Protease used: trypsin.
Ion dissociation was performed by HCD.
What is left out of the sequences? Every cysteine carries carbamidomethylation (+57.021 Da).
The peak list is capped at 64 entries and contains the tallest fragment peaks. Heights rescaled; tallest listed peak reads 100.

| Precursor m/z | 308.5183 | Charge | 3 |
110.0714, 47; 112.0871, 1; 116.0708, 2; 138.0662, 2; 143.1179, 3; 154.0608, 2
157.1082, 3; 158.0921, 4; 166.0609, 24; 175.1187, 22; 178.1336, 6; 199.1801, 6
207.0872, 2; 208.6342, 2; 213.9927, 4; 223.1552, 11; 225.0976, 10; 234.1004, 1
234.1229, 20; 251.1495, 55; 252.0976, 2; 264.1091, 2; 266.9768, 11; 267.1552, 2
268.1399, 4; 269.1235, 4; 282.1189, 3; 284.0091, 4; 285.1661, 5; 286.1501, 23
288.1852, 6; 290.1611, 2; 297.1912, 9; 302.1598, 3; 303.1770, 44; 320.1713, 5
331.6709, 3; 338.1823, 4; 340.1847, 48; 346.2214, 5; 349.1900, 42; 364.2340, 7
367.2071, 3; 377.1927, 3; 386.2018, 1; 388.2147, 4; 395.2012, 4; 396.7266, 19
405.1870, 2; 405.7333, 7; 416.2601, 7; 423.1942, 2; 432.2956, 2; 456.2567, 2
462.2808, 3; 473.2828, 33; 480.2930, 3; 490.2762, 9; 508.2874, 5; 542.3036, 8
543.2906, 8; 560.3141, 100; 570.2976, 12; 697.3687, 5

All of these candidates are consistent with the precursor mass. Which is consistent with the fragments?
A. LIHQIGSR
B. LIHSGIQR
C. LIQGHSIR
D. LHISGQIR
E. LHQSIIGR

Candidate B. Matches among the b and y ions: 6 for A, 11 for B, 5 for C, 9 for D and 4 for E.

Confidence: secure
Ions assigned: immonium H at 110.0714 | immonium R-17 at 112.0871 | y(1)-18 at 157.1082 | y(1)-17 at 158.0921 | y(1) at 175.1187 | a(2) at 199.1801 | int HS-18 at 207.0872 | y(3)^2 at 208.6342 | int IH-28 at 223.1552 | int HS at 225.0976 | int IH at 251.1495 | int HSG-18 at 264.1091 | int HSG at 282.1189 | y(2)-18 at 285.1661 | y(2)-17 at 286.1501 | y(2) at 303.1770 | int IHS-18 at 320.1713 | int IHS at 338.1823 | y(6)-18^2 at 340.1847 | b(3)-18 at 346.2214 | y(6)^2 at 349.1900 | b(3) at 364.2340 | int SGIQ at 386.2018 | int IHSG at 395.2012 | y(7)-18^2 at 396.7266 | y(7)^2 at 405.7333 | y(3) at 416.2601 | y(4)-17 at 456.2567 | y(4) at 473.2828 | a(5) at 480.2930 | b(5)-18 at 490.2762 | b(5) at 508.2874 | y(5)-18 at 542.3036 | y(5)-17 at 543.2906 | y(5) at 560.3141 | y(6) at 697.3687